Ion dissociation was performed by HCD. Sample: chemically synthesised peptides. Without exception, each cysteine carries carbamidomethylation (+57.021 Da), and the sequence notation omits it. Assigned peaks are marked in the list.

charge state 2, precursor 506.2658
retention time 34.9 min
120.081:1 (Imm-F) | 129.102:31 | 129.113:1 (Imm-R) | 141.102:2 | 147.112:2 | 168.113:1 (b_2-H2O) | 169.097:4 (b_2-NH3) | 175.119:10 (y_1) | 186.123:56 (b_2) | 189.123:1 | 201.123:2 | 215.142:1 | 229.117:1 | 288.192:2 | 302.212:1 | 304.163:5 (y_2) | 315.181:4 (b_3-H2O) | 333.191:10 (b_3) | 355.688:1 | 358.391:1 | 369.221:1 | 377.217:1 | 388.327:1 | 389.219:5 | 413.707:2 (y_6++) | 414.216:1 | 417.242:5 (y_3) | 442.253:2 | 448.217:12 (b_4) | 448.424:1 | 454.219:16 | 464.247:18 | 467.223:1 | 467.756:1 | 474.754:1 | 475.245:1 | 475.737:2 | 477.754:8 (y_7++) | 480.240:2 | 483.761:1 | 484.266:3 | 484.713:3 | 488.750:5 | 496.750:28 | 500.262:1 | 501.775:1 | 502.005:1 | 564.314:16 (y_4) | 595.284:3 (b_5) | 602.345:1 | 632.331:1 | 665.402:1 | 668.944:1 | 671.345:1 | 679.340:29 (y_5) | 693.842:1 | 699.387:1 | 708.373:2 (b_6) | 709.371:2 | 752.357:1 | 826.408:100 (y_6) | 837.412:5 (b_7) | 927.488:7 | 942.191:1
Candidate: GKFDFLER, probability 99%
Mods: none
Formula: C47H70N12O13
Theoretical neutral mass: 1010.5185 Da
Explained intensity: 62%
Backbone bonds with an ion: 7 of 7